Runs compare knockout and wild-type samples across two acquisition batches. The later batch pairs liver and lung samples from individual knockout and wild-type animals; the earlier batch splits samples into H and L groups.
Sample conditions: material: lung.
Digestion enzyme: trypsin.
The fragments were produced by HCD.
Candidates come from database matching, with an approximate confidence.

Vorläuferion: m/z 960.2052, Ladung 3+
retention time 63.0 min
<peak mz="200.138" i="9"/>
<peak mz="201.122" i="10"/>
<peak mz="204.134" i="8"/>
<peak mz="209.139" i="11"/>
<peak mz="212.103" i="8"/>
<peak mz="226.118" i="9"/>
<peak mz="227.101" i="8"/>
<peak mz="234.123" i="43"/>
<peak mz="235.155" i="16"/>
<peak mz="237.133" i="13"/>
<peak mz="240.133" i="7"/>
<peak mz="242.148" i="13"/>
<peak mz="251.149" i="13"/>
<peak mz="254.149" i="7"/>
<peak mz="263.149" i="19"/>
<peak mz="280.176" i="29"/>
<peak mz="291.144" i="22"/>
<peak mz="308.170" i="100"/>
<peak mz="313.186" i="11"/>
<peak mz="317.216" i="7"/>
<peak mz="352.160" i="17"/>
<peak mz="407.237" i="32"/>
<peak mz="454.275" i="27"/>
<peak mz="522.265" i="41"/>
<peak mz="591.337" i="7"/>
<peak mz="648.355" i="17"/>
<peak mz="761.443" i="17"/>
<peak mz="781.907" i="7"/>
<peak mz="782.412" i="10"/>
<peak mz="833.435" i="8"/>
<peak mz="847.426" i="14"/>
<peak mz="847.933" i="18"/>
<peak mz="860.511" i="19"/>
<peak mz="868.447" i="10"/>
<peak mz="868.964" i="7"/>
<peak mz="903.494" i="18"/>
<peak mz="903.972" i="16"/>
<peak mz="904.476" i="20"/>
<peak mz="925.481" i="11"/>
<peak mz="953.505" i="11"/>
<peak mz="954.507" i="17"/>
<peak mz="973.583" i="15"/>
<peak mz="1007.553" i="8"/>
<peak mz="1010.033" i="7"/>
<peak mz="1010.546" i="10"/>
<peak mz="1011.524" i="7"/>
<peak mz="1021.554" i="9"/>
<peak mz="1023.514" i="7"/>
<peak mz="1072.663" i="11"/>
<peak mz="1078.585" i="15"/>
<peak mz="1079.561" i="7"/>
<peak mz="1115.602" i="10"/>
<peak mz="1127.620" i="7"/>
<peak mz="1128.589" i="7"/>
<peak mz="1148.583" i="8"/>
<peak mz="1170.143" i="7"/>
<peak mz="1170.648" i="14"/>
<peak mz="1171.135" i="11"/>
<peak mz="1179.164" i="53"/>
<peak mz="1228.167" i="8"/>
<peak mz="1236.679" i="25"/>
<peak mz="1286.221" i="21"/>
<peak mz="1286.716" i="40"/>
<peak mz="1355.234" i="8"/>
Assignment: LH[Carbamidomethyl]VDPENFRLLGNMIVIVLGHHLGK
Probability: 45%
Other possibilities: [Carbamidomethyl]-LHVDPENFRLLGNMIVIVLGHHLGK, probability 25%
The peaks do not settle the modification site.
Observed mass: 2877.594 Da
Fragment ions, taking the likeliest candidate:
204.134,y2
317.216,y3
454.275,y4
591.337,y5
648.355,y6
761.443,y7
860.511,y8
973.583,y9
1072.663,y10
1179.164,y21²⁺
1236.679,y22²⁺
1286.221,y23²⁺
308.170,b2
407.237,b3
522.265,b4
781.907,b13²⁺
847.426,b14²⁺
903.972,b15²⁺
953.505,b16²⁺
1010.033,b17²⁺
1170.143,y21-H2O²⁺
1170.648,y21-NH3²⁺
1228.167,y22-NH3²⁺
280.176,a2
227.101,internal PE
251.149,internal HL
782.412,b13²⁺ isotope
847.933,b14²⁺ isotope
904.476,b15²⁺ isotope
1286.716,y23²⁺ isotope